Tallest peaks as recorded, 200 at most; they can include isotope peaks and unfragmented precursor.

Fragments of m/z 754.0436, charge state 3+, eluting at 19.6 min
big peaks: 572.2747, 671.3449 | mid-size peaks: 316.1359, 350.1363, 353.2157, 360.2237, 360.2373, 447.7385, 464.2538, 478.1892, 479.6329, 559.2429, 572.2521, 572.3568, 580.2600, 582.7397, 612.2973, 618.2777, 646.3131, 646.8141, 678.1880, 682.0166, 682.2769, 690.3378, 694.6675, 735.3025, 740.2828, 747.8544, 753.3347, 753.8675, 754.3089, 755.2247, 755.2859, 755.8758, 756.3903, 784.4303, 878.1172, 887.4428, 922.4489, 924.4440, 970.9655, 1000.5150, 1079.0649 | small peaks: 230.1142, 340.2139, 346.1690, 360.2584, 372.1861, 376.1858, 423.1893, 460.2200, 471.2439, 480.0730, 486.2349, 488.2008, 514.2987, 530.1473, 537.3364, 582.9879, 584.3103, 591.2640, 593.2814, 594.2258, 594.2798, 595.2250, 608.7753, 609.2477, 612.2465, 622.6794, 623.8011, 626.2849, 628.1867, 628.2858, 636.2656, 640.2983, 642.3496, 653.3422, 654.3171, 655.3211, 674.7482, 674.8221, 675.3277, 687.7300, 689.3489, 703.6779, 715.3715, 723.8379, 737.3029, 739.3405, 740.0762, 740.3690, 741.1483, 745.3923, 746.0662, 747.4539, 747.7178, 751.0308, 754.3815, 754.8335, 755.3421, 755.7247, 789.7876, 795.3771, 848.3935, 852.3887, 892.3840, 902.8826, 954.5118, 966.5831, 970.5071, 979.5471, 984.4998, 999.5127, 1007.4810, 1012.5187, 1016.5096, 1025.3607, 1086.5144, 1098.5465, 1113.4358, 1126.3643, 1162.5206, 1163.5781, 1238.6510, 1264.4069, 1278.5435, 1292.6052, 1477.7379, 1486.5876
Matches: {"LFVGPQEDIYEGQIVGENPR": 0.90}
PTMs: none
Molecular formula: C101H154N26O33
Calculated mass: 2259.1172 Da
Matched intensity: 31%
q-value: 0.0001
From protein: Large ribosomal subunit assembly factor BipA (bipA, B2UQ24)
Location: 515-534
Organism: Akkermansia muciniphila
Residues whose order the peaks leave open: L1-V3, E7-I9, E11-Q13, G16-R20
Assignments: 360.2237: b3 | 447.7385: y8-H2O++ | 478.1892: YEGQ internal | 514.2987: b5 | 572.2747: y5 | 642.3496: b6 | 653.3422: y6-H2O | 654.3171: y6-NH3 | 671.3449: y6 | 784.4303: y7 | 922.4489: y16++ | 999.5127: b9 | 1098.5465: y10

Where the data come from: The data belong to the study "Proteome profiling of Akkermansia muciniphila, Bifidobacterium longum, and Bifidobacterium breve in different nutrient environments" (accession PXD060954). Organism of origin: Akkermansia muciniphila ATCC BAA-835. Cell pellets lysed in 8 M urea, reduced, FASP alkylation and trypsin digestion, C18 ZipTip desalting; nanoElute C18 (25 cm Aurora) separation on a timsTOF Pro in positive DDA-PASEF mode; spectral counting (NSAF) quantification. Experimental condition: strain: ATCC BAA-835; treatment: monoculture; medium: BHI base medium; material: cell pellet; time: 24 h. Proteolytic enzyme: trypsin. The measurements were made on timsTOF Pro.